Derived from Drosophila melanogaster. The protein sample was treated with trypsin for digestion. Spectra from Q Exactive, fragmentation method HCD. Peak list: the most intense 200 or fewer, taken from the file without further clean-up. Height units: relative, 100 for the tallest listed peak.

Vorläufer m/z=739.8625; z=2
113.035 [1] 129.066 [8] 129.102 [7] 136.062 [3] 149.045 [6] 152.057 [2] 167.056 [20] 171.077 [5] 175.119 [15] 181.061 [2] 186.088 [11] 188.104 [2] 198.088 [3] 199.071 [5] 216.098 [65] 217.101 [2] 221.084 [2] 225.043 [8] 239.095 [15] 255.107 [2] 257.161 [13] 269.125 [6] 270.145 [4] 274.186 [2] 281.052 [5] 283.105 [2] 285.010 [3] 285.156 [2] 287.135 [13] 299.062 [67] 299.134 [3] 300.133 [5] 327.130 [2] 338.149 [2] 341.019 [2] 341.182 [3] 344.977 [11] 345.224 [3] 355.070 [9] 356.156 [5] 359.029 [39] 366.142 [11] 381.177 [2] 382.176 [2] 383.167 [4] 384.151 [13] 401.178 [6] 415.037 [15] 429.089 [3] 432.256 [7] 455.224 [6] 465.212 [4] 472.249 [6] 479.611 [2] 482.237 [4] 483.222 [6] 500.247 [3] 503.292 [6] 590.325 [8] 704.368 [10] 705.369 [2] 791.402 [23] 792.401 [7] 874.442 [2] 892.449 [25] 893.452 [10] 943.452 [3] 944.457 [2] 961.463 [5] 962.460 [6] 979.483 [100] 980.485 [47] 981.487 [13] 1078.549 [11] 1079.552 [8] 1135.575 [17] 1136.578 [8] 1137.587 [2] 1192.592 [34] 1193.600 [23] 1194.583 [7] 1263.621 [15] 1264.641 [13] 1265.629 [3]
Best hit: TNAGGVSTSNSASAVR (confident, 99%)
Elemental formula: C57H99N21O25 | Theoretical neutral mass: 1477.7121 Da | Error: -1.1 ppm | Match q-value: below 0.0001 | Precursor neutral mass: 1477.710 Da | Order not fixed by the main ion series: T1-N2
Assigned peaks:
mz,ion
129.07,internal AG
175.12,y(1)
186.09,internal NA
188.10,a(2)
198.09,b(2)-H2O
199.07,b(2)-NH3
216.10,b(2)
217.10,b(2) iso1
257.16,y(2)-NH3
269.13,b(3)-H2O
274.19,y(2)
285.16,internal AGGV
287.14,b(3)
300.13,internal NAGG
327.13,b(4)-NH3
345.22,y(3)
383.17,b(5)-H2O
384.15,b(5)-NH3
401.18,b(5)
432.26,y(4)
472.25,a(6)
482.24,b(6)-H2O
483.22,b(6)-NH3
500.25,b(6)
503.29,y(5)
590.33,y(6)
704.37,y(7)
705.37,y(7) iso1
791.40,y(8)
792.40,y(8) iso1
874.44,y(9)-H2O
892.45,y(9)
893.45,y(9) iso1
961.46,y(10)-H2O
962.46,y(10)-NH3
979.48,y(10)
980.49,y(10) iso1
981.49,y(10) iso2
1078.55,y(11)
1079.55,y(11) iso1
1135.58,y(12)
1136.58,y(12) iso1
1137.59,y(12) iso2
1192.59,y(13)
1193.60,y(13) iso1
1263.62,y(14)